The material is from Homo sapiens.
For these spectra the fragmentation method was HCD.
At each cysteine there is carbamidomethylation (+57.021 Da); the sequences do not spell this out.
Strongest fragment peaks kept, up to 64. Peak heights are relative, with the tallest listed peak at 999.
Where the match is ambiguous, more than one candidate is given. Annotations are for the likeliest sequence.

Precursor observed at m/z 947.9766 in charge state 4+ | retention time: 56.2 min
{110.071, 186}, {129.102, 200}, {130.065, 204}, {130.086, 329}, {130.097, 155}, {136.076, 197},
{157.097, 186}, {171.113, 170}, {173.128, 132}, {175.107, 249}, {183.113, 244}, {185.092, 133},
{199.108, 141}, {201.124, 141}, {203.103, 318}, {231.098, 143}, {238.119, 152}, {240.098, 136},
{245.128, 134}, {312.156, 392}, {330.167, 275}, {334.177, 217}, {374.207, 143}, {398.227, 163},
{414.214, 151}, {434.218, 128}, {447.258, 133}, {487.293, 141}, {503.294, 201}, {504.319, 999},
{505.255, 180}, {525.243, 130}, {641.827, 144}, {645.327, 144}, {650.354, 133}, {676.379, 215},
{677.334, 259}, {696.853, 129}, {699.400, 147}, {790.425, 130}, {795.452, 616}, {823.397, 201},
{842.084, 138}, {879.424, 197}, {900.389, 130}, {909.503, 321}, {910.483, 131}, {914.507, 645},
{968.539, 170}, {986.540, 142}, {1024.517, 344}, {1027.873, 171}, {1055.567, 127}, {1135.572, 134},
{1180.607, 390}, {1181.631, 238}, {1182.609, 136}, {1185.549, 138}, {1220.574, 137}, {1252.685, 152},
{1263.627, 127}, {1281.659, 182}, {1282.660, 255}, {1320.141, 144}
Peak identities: 504.319 is y4 | 795.452 is y7 +PGH | 398.227 is y7^2 | 909.503 is y8 +N | 1024.517 is y9 +D | 1180.607 is y11 +GV | 1281.659 is y12 +T | 334.177 is b3 +VYA | 129.102 is y1-18 | 130.086 is y1-17 | 487.293 is y4-17 | 1263.627 is y12-18 | 696.853 is y13-17^2 | 245.128 is b2-18 | 312.156 is TLD-18 internal | 330.167 is TLD internal | 110.071 is imm. H | 136.076 is imm. Y | 1282.660 is y12 13C
Sequence: VYARLCDKTTPTGWTLDQCIQTGVDNPGHPFIK (0.60) / none of these (0.40)
Measured neutral mass: 3787.877 Da